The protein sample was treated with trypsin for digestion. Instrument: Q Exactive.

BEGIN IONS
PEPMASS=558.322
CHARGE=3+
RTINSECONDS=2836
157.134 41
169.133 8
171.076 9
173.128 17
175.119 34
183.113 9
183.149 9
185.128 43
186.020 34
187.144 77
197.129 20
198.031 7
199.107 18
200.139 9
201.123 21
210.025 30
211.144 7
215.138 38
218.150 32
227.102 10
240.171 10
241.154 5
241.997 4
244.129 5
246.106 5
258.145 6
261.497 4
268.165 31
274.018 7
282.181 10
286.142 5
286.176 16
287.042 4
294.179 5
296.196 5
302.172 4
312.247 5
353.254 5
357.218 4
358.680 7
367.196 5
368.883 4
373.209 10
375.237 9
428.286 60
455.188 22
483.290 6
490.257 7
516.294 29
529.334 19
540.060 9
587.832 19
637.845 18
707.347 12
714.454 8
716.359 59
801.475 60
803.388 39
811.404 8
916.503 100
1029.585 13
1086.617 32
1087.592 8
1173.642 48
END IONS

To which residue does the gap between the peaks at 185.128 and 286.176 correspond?
For a gap of 101.048, the match is threonine (T), with residue mass 101.048.

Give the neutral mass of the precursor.
Evaluating 3 × (m/z − 1.00728) gives 1671.944 Da.

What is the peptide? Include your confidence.
IATLTSGLDSGKTPIAK, probability 0.99

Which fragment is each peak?
a2 at 157.134 | internal-PI-CO at 183.149 | b2 at 185.128 | internal-TL-CO at 187.144 | internal-TL-H2O at 197.129 | internal-TP at 199.107 | y2-H2O at 200.139 | y2-NH3 at 201.123 | internal-PI at 211.144 | internal-TL at 215.138 | y2 at 218.150 | internal-TSG at 246.106 | internal-SGL at 258.145 | b3-H2O at 268.165 | internal-PIA at 282.181 | b3 at 286.176 | internal-LTS at 302.172 | y4 at 428.286 | y5 at 529.334 | y13²⁺ at 637.845 | y7 at 714.454 | y8 at 801.475 | y9 at 916.503 | y10 at 1029.585 | y11 at 1086.617 | y12 at 1173.642